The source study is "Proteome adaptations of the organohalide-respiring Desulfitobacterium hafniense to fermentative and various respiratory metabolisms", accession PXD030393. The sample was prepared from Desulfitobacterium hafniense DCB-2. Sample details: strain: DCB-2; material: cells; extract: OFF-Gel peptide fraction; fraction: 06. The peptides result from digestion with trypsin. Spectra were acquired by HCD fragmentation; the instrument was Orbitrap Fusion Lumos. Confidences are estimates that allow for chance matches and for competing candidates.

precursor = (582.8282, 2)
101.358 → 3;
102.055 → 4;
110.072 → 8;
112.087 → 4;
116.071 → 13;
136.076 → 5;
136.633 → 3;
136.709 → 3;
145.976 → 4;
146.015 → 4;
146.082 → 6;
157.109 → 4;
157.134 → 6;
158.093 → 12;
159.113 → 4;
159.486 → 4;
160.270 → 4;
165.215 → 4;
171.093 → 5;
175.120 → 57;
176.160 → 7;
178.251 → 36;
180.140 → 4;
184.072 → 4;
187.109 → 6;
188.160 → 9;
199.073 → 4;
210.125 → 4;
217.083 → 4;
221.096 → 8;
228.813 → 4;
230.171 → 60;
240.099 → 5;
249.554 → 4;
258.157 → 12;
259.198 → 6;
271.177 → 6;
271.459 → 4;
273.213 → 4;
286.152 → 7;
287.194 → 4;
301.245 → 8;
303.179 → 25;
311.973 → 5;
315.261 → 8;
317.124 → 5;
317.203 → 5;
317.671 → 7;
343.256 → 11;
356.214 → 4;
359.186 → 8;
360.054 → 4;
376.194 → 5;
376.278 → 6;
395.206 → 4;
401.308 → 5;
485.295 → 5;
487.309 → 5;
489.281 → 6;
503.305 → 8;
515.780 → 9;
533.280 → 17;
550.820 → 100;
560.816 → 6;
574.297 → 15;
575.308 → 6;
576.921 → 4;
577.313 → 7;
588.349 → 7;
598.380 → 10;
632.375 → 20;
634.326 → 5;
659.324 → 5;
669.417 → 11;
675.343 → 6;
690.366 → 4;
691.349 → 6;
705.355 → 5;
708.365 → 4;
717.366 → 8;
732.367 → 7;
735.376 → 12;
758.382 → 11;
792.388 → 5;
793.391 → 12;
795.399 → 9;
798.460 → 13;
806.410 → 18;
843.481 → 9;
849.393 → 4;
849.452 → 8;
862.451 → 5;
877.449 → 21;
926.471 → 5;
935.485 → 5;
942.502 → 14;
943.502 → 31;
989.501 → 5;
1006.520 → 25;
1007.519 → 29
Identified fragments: y1 at 175.120; y6 at 632.375; b1 at 317.203; b3 at 533.280; b4 at 634.326; b5 at 735.376; b6 at 806.410; b7 at 877.449; y1-H2O at 157.109; y1-NH3 at 158.093; y2-NH3 at 271.177; b5-H2O at 717.366; a7 at 849.452; R-NH3 immonium at 112.087; tag ion at 230.171
ID: (tmt)-STDTTAALR
ID confidence: almost certain, 99%
Modified residues: a TMT 6/10/11-plex tag on the N-terminus; Molecular formula: C45[13C]4H86N13[15N]O18; Theoretical neutral mass: 1163.6349 Da; Mass error: +6.0 ppm; Intensity explained: 26%; Backbone bonds with an ion: 7 of 8; Taxon: Desulfitobacterium hafniense; Neutral mass: 1163.642 Da